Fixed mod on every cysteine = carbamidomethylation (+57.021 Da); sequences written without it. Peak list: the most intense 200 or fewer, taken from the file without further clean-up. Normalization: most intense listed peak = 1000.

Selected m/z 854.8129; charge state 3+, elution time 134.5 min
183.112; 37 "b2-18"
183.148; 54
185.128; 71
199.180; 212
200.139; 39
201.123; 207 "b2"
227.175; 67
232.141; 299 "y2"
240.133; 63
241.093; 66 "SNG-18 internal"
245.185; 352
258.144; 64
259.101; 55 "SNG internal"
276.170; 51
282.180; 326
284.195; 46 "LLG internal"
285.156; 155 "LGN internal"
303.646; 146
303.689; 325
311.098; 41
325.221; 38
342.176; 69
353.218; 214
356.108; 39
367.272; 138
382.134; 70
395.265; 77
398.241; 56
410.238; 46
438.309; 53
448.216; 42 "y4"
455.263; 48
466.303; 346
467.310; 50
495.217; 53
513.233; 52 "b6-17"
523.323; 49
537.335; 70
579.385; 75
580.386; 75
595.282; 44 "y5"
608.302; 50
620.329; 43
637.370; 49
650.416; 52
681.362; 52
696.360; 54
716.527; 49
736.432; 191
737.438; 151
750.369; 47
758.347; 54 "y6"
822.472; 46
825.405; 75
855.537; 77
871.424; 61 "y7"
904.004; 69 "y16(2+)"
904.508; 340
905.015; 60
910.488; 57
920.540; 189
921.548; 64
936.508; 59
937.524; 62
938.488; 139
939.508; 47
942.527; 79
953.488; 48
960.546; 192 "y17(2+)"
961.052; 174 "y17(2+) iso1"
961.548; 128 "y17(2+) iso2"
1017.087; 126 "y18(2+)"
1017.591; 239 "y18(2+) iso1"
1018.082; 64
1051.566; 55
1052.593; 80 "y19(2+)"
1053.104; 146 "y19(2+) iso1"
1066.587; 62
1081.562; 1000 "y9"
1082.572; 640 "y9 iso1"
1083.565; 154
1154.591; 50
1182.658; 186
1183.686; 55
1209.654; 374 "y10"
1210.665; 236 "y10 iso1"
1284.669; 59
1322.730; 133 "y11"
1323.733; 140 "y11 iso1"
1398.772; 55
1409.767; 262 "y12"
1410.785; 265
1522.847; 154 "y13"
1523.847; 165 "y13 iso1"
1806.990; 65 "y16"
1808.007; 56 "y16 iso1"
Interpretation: LSNGSALLGNLLSIKPILYFTDGR (secure, 99%)
PTMs: none | Molecular formula: C117H192N30O34 | Intensity explained: 46% | Backbone bonds with an ion: 15 of 23 | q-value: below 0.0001 | Protein's organism: Streptococcus mutans | Observed mass: 2561.417 Da

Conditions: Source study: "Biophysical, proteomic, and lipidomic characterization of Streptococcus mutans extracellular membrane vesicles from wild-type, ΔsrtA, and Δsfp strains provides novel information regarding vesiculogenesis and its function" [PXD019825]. organism=Streptococcus mutans serotype C. The sample: material: cytoplasmic membrane; medium: Terleckyj defined medium; genotype: wild type. Protease: trypsin. The mass spectrometer used for acquisition was Q Exactive HF.